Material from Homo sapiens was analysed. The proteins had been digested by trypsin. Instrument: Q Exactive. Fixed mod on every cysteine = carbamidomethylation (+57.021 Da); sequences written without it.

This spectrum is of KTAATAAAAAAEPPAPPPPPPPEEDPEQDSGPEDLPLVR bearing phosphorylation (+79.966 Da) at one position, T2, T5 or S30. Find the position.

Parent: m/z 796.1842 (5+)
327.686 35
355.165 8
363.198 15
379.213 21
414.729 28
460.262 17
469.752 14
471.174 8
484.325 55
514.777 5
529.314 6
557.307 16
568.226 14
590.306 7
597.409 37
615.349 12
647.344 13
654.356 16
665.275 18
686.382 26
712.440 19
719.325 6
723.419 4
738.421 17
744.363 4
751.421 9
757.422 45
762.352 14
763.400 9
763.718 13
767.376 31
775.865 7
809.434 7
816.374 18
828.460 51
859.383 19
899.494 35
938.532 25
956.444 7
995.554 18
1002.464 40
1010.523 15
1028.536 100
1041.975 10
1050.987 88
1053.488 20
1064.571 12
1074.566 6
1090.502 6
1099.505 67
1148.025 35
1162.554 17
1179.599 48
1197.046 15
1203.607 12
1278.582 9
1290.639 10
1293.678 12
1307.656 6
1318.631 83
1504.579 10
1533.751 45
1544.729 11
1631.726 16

On the basis of b9 at 757.422, b10 at 828.460 and b12 at 1028.536, the site that fits is S30, not T5. On the basis of b9 at 757.422, b10 at 828.460 and b12 at 1028.536, the site that fits is S30, not T2. Site: S30. Peptide: KTAATAAAAAAEPPAPPPPPPPEEDPEQDS(ph)GPEDLPLVR.

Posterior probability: 0.99
Explained peaks: 379.213 is b9++, 414.729 is b10++, 471.174 is internal PEED, 484.325 is y4, 514.777 is b12++, 557.307 is internal PPAPPP, 568.226 is internal PPEED, 590.306 is y11-H3PO4++, 597.409 is y5, 615.349 is b7, 647.344 is b15++, 665.275 is internal PPPEED, 686.382 is b8, 712.440 is y6, 757.422 is b9, 767.376 is y14-H3PO4++, 816.374 is y14++, 828.460 is b10, 899.494 is b11, 938.532 is y8, 995.554 is y9, 1002.464 is y18-H3PO4++, 1010.523 is b12-H2O, 1028.536 is b12, 1050.987 is y19-H3PO4++, 1064.571 is y10-H3PO4, 1099.505 is y20-H3PO4++, 1148.025 is y21-H3PO4++, 1162.554 is y10, 1179.599 is y11-H3PO4, 1197.046 is y21++, 1293.678 is b15, 1307.656 is y12-H3PO4, 1533.751 is y14-H3PO4, 1631.726 is y14